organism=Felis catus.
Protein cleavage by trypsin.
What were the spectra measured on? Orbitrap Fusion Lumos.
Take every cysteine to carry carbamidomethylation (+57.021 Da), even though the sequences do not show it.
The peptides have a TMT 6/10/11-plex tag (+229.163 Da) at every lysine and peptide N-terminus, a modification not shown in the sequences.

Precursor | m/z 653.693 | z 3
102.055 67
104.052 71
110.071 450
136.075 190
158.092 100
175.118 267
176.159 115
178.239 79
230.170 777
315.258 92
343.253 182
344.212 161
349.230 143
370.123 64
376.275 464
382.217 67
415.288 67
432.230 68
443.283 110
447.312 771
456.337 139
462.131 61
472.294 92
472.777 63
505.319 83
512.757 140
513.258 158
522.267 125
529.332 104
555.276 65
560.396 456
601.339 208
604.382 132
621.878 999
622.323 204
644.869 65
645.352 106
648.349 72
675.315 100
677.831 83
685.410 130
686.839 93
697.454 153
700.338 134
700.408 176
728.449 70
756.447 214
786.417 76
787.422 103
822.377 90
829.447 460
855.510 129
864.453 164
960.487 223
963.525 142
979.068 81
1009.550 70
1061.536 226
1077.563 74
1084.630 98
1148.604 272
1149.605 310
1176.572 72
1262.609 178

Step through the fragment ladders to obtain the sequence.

Precursor (3+) at m/z 653.693: neutral mass 1958.057 Da.

y ions: C-terminus first, starting mass water plus a proton (19.018):
y1 376.275: +357.257 = K(+229.16)
y2 447.312: +71.037 = A
y3 560.396: +113.084 = L/I
y4 697.454: +137.058 = H
From: last y ion; to: whole peptide (MH+); difference: 1261.61 = a gap, not read here

b series, read from the N-terminus, starting from a proton (1.007):
b1 343.253: +342.246 = L/I with the terminal +229.16
b2 472.294: +129.041 = E
b3 601.339: +129.045 = E
b4 700.408: +99.069 = V
b5 829.447: +129.039 = E
b6 960.487: +131.040 = M
b7 1061.536: +101.049 = T
b9 1262.609: +201.073 = possibly N + S (order not shown)

These steps get as far as LEEVEMT[201.073 Da]HLAK, leaving the gaps open. Leu and Ile weigh the same, so both are written L.

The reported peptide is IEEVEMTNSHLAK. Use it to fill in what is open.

201.073 = NS (calculated 201.075)
Calculated mass 1958.055 Da; observed 1958.057 Da.

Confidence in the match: 99%
Annotated peaks: y1 = 376.275; y2 = 447.312; y3 = 560.396; y4 = 697.454; y4^2+ = 349.230; b1 = 343.253; b2 = 472.294; b3 = 601.339; b4 = 700.408; b5 = 829.447; b6 = 960.487; b7 = 1061.536; b9 = 1262.609; b10^2+ = 700.338; a1 = 315.258; Imm-E = 102.055; Imm-M = 104.052; Imm-H = 110.071; cleaved tag = 230.170